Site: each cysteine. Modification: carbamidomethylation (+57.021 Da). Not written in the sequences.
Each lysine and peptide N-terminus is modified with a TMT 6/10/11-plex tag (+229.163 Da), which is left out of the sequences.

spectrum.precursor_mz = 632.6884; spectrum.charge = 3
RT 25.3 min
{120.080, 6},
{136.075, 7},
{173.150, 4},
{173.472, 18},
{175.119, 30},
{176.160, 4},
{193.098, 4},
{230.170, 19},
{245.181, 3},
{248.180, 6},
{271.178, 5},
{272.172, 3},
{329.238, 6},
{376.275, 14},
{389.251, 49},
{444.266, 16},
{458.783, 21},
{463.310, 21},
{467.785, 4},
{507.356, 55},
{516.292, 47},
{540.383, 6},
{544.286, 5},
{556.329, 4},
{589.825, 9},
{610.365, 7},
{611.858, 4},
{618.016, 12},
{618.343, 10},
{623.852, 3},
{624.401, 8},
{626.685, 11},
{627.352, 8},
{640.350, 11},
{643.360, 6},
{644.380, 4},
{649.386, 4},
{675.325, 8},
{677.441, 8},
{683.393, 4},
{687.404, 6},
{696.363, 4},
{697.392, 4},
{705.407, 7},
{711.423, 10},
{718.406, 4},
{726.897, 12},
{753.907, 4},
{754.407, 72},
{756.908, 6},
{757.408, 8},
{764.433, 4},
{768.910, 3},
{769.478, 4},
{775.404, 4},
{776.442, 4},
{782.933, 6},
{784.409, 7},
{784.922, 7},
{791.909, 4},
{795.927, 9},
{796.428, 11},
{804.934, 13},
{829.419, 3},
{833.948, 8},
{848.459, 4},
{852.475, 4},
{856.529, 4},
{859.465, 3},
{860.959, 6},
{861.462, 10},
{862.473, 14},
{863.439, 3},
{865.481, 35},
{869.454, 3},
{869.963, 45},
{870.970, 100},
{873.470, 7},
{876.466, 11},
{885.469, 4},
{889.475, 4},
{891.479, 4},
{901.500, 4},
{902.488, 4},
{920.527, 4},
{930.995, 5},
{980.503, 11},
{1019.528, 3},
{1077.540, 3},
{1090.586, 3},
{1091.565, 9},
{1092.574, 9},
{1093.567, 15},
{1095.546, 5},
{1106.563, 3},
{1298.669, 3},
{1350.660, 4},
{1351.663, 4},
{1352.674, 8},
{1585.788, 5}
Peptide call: VDKDDFTLDTLR
Probability correct: 99%
Formula: C78[13C]8H140N18[15N]2O27
Error: +1.5 ppm
Matched intensity: 41%
Backbone bonds with an ion: 10 of 11
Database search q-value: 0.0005
Precursor neutral mass: 1895.043 Da
Stretches of unproven order: L8-D9
Identified fragments:
175.119 → y1+
389.251 → y3+
718.406 → y6+
865.481 → y7+
980.503 → y8+
1095.546 → y9+
726.897 → y10++
784.409 → y11++
329.238 → b1+
444.266 → b2+
458.783 → b4++
516.292 → b5++
589.825 → b6++
640.350 → b7++
754.407 → b9++
804.934 → b10++
861.462 → b11++
271.178 → y2-NH3+
848.459 → y7-NH3+
775.404 → y11-H2O++
795.927 → b10-H2O++
796.428 → b10-NH3++
852.475 → b11-H2O++
626.685 → prec-H2O+++
120.080 → imm. F
230.170 → intact tag

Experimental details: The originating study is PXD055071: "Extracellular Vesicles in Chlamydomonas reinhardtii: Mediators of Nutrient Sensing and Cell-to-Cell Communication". Organism: Chlamydomonas reinhardtii. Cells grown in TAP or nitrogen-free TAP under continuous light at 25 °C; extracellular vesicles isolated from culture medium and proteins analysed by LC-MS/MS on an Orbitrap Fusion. Experimental condition: material: extracellular vesicles from culture medium. The digest was prepared with trypsin. Instrument: Orbitrap Fusion, HCD.